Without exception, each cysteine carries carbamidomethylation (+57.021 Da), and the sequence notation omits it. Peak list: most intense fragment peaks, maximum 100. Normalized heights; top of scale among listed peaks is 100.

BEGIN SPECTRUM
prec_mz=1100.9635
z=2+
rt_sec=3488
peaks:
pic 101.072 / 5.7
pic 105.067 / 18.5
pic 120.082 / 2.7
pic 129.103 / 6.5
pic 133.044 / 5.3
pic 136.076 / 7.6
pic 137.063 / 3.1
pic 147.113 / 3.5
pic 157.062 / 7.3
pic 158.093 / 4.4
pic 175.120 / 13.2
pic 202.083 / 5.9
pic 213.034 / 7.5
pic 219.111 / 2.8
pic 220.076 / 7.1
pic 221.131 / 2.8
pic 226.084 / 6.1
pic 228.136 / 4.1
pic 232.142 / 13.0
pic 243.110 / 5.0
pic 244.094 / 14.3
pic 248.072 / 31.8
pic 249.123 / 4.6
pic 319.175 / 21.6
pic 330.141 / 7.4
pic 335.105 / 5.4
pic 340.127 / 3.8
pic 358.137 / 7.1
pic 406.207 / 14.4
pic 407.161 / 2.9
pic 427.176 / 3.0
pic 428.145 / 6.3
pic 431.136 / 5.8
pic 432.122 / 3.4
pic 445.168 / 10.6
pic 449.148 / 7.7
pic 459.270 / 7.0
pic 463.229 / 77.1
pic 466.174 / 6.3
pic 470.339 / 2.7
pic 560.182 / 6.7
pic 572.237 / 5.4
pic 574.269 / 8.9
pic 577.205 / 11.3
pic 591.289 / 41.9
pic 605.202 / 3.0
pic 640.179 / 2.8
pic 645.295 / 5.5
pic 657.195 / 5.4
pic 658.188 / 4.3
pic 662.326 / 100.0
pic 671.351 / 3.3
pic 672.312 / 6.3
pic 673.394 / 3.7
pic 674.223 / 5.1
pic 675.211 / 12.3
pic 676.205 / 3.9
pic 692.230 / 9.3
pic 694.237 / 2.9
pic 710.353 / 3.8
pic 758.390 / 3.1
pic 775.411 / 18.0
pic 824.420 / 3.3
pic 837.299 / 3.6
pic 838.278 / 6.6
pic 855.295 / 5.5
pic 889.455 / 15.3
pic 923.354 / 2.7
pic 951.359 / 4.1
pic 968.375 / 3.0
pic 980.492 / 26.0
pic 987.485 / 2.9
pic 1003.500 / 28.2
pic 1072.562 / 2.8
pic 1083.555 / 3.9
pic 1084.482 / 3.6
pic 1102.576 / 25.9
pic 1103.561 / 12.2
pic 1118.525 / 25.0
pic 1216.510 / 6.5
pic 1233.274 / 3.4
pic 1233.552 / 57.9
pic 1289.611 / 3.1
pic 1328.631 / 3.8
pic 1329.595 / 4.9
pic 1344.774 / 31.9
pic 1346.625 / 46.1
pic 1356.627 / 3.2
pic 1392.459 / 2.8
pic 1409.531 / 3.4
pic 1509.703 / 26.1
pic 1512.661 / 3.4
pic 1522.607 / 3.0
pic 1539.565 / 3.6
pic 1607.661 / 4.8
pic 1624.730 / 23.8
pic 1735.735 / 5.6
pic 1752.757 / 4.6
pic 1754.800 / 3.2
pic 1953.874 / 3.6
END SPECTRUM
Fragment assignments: 175.120 (y1), 232.142 (y2), 319.175 (y3), 406.207 (y4), 463.229 (y5), 591.289 (y6), 662.326 (y7), 775.411 (y8), 889.455 (y9), 1003.500 (y10), 1118.525 (y11), 1233.552 (y12), 1509.703 (y14), 1624.730 (y15), 1953.874 (y18), 248.072 (b2), 335.105 (b3), 449.148 (b4), 577.205 (b5), 692.230 (b6), 855.295 (b7), 968.375 (b8), 158.093 (y1-NH3), 645.295 (y7-NH3), 758.390 (y8-NH3), 1328.631 (y13-H2O), 431.136 (b4-H2O), 432.122 (b4-NH3), 560.182 (b5-NH3), 674.223 (b6-H2O), 675.211 (b6-NH3), 838.278 (b7-NH3), 951.359 (b8-NH3), 220.076 (a2), 202.083 (internal SN), 228.136 (internal NI), 243.110 (internal NQ), 244.094 (internal QD), 330.141 (internal SNQ), 358.137 (internal NQD), 407.161 (internal QDY), 445.168 (internal SNQD), 101.072 (imm(Q)), 133.044 (imm(C(cam))), 136.076 (imm(Y))
Peptide candidates:
- SCSNQDYLDDNNIAQGSSGR: very strong, 99%
Modifications: only the fixed ones | Precursor error: +1.7 ppm | Bonds covered: 18 of 19 | Taxon: Candida albicans | Precursor neutral mass: 2199.912 Da | Order not fixed by the main ion series: S1-C2

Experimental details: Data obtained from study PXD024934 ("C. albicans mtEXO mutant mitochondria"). The biological material was derived from Candida albicans. Sample conditions: material: isolated mitochondria; extract: FASP trypsin digest. The peptides result from digestion with trypsin. Mass spectrometer LTQ Orbitrap Elite, fragmentation HCD.